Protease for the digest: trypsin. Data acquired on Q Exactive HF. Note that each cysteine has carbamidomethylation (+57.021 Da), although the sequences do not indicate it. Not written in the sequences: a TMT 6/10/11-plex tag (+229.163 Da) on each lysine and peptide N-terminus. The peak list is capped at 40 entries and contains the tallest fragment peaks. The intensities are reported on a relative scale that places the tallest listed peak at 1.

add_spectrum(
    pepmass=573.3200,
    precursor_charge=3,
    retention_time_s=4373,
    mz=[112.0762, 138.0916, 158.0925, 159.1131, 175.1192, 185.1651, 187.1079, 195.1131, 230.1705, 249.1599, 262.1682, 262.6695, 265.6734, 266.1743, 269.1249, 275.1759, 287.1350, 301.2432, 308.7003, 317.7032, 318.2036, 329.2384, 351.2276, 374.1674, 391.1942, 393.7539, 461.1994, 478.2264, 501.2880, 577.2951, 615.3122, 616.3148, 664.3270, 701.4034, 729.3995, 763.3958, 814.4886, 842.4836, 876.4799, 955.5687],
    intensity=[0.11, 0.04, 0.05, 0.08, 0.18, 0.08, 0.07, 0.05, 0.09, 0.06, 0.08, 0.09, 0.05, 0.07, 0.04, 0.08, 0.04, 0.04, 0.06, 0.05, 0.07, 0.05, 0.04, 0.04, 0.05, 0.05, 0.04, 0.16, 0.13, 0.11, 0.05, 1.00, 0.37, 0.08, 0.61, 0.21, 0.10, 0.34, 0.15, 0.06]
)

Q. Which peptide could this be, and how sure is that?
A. VGDDLILVSVSSER
Estimated probability: 0.90

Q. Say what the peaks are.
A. y1 +R at 175.1192; y3 +SE at 391.1942; y4 +S at 478.2264; y5 +V at 577.2951; y6 +S at 664.3270; y7 +V at 763.3958; y8 +L at 876.4799; b1 +V at 329.2384; b3 +GD at 501.2880; b4 +D at 616.3148; b5 +L at 729.3995; b6 +I at 842.4836; b7 +L at 955.5687; y1-NH3 at 158.0925; y2-NH3 at 287.1350; y3-NH3 at 374.1674; y4-NH3 at 461.1994; a1 at 301.2432; a5 at 701.4034; a6 at 814.4886; internal VS-CO at 159.1131; internal VS at 187.1079; intact tag at 230.1705

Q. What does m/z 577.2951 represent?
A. Peak at m/z 577.2951, assigned y5: the last 5 residues (VSSER), charge 1+.

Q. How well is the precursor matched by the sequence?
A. The calculated m/z comes out at 573.3226, for an error of -4.6 ppm.

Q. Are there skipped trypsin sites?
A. Zero.

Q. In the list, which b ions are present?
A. b1, b3, b4, b5, b6 and b7.